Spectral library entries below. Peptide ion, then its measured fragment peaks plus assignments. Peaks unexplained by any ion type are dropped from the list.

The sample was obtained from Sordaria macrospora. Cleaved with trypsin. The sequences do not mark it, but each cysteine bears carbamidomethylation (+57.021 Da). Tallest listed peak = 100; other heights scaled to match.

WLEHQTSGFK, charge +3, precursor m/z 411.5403
```text
> 86.096, 41% [Imm-L/I]
> 101.071, 12% [Imm-Q]
> 102.055, 5% [Imm-E]
> 110.071, 44% [Imm-H]
> 120.081, 51% [Imm-F]
> 129.102, 55% [y1-H2O]
> 130.086, 35% [y1-NH3]
> 147.113, 43% [y1]
> 159.092, 83% [Imm-W]
> 249.098, 16% [int. EH-H2O]
> 266.124, 9% [int. HQ]
> 267.108, 11% [int. EH]
> 272.175, 15% [a2]
> 294.181, 10% [y2]
> 325.165, 7% [y6-H2O^2]
> 351.203, 15% [y3]
> 362.182, 3% [int. LEH-H2O]
> 380.192, 9% [int. LEH]
> 405.863, 4% [precursor-NH3^3]
> 438.232, 31% [y4]
> 458.220, 22% [y8-H2O^2]
> 523.767, 19% [y9^2]
> 539.283, 38% [y5]
> 649.328, 13% [y6-H2O]
> 650.314, 24% [y6-NH3]
> 667.338, 37% [y6]
> 786.389, 6% [y7-H2O]
> 804.401, 100% [y7]
> 933.439, 4% [y8]
```
P(correct): 99%

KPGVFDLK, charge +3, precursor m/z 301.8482
```text
> 70.065, 4% [Imm-P]
> 72.081, 38% [Imm-V]
> 84.081, 35% [Imm-K-NH3]
> 86.097, 11% [Imm-L/I]
> 88.040, 4% [Imm-D]
> 101.107, 1% [a1]
> 120.081, 100% [Imm-F]
> 129.102, 36% [y1-H2O]
> 130.086, 14% [y1-NH3]
> 147.113, 31% [y1]
> 155.081, 6% [int. PG]
> 157.096, 3% [int. GV]
> 209.127, 11% [b2-NH3]
> 226.154, 24% [b2]
> 235.107, 2% [int. FD-CO]
> 242.186, 4% [y2-H2O]
> 254.150, 14% [int. PGV]
> 260.196, 33% [y2]
> 261.652, 2% [y4^2]
> 263.103, 6% [int. FD]
> 265.166, 7% [b3-H2O]
> 266.149, 8% [b3-NH3]
> 283.176, 18% [b3]
> 354.248, 5% [a4]
> 357.211, 2% [y3-H2O]
> 364.232, 1% [b4-H2O]
> 365.217, 3% [b4-NH3]
> 375.222, 19% [y3]
> 382.244, 29% [b4]
> 504.281, 1% [y4-H2O]
> 522.291, 9% [y4]
```
P(correct): 99%

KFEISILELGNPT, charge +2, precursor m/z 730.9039
```text
> 171.113, 2% [int. LG]
> 199.108, 9% [y2-H2O]
> 217.118, 100% [y2]
> 243.134, 3% [int. EI]
> 276.170, 2% [b2]
> 277.118, 2% [int. FE]
> 285.155, 2% [int. LGN]
> 313.149, 2% [y3-H2O]
> 314.133, 2% [y3-NH3]
> 331.161, 4% [y3]
> 387.201, 2% [b3-H2O]
> 390.201, 1% [int. FEI]
> 405.213, 2% [b3]
> 414.195, 1% [int. ELGN]
> 443.250, 4% [int. EISI]
> 490.300, 2% [a4]
> 501.266, 2% [y5]
> 518.296, 6% [b4]
> 587.320, 3% [b5-H2O]
> 605.328, 4% [b5]
> 690.416, 3% [a6]
> 700.401, 4% [b6-H2O]
> 718.411, 10% [b6]
> 803.500, 2% [a7]
> 813.486, 2% [b7-H2O]
> 831.496, 8% [b7]
> 960.538, 16% [b8]
> 1073.621, 8% [b9]
> 1112.625, 3% [b10-H2O]
> 1130.644, 8% [b10]
> 1226.681, 2% [b11-H2O]
> 1227.664, 4% [b11-NH3]
> 1244.685, 13% [b11]
```
P(correct): 99%

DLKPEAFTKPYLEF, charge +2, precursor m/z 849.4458
```text
> 120.081, 15% [Imm-F]
> 136.076, 7% [Imm-Y]
> 166.086, 18% [y1]
> 201.123, 17% [a2]
> 211.107, 5% [b2-H2O]
> 277.119, 10% [y2-H2O]
> 298.140, 14% [int. PEA]
> 339.203, 5% [b3-H2O]
> 374.208, 6% [int. PYL]
> 445.207, 10% [int. PEAF]
> 503.252, 10% [int. PYLE]
> 546.256, 10% [int. PEAFT]
> 583.312, 3% [b5]
> 654.351, 4% [b6]
> 668.330, 18% [y5]
> 671.341, 6% [y11^2]
> 674.350, 31% [int. PEAFTK]
> 735.385, 14% [y12^2]
> 796.427, 11% [y6]
> 801.421, 7% [b7]
> 897.470, 8% [y7]
> 1030.552, 6% [b9]
> 1044.545, 7% [y8]
> 1115.576, 10% [y9]
> 1244.629, 5% [y10]
> 1323.675, 6% [y11-H2O]
> 1341.680, 100% [y11]
```
P(correct): 99%

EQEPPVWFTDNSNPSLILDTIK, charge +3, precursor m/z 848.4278
```text
> 185.092, 3% [int. PS]
> 202.082, 2% [int. NS]
> 212.103, 6% [int. NP]
> 217.081, 2% [int. TD]
> 227.102, 3% [int. EP]
> 240.098, 27% [b2-H2O]
> 241.078, 4% [b2-NH3]
> 258.108, 8% [b2]
> 260.197, 2% [y2]
> 294.181, 17% [int. PPV]
> 298.175, 3% [int. PSL]
> 306.160, 3% [int. WF-CO]
> 331.124, 3% [int. TDN]
> 334.154, 2% [int. WF]
> 361.245, 7% [y3]
> 369.141, 9% [b3-H2O]
> 387.150, 4% [b3]
> 411.261, 3% [int. PSLI]
> 423.223, 2% [int. EPPV]
> 466.193, 4% [b4-H2O]
> 476.270, 13% [y4]
> 480.261, 7% [int. PPVW]
> 589.355, 22% [y5]
> 627.328, 4% [int. PPVWF]
> 639.369, 4% [int. PSLILD]
> 662.316, 2% [b6-H2O]
> 680.326, 14% [b6]
> 702.441, 20% [y6]
> 728.371, 3% [int. PPVWFT]
> 815.521, 13% [y7]
> 866.406, 25% [b7]
> 902.551, 15% [y8]
> 981.584, 3% [y9-H2O]
> 999.606, 100% [y9]
> 1013.479, 6% [b8]
> 1113.666, 12% [y10]
> 1200.687, 10% [y11]
> 1314.705, 5% [y12]
> 1513.753, 2% [y14-NH3]
> 1530.780, 3% [y14]
> 2140.088, 10% [y19-NH3]
```
P(correct): 99%

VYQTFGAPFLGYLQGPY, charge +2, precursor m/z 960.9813
```text
> 155.082, 35% [int. GP]
> 212.103, 7% [int. QT-H2O]
> 221.092, 4% [int. GY]
> 230.114, 4% [int. QT]
> 235.144, 9% [a2]
> 242.150, 7% [int. LQ]
> 245.129, 10% [b2-H2O]
> 249.124, 4% [int. TF]
> 263.138, 6% [b2]
> 276.134, 3% [int. FGA]
> 279.134, 100% [y2]
> 292.129, 12% [int. YQ]
> 306.145, 3% [int. TFG]
> 318.143, 4% [y3-H2O]
> 334.175, 12% [int. LGY]
> 336.155, 60% [y3]
> 358.213, 9% [int. PFL]
> 359.172, 4% [int. QTF-H2O]
> 377.181, 5% [int. QTF]
> 391.197, 9% [b3]
> 393.177, 5% [int. YQT]
> 415.235, 5% [int. PFLG]
> 446.204, 15% [y4-H2O]
> 462.234, 4% [int. GYLQ]
> 464.214, 14% [y4]
> 474.234, 7% [b4-H2O]
> 492.244, 7% [b4]
> 577.295, 10% [y5]
> 578.299, 23% [int. PFLGY]
> 621.302, 11% [b5-H2O]
> 691.380, 18% [int. PFLGYL]
> 749.360, 12% [b7-H2O]
> 767.373, 6% [b7]
> 797.379, 3% [y7]
> 1137.567, 4% [y10-NH3]
> 1154.588, 21% [y10]
```
P(correct): 99%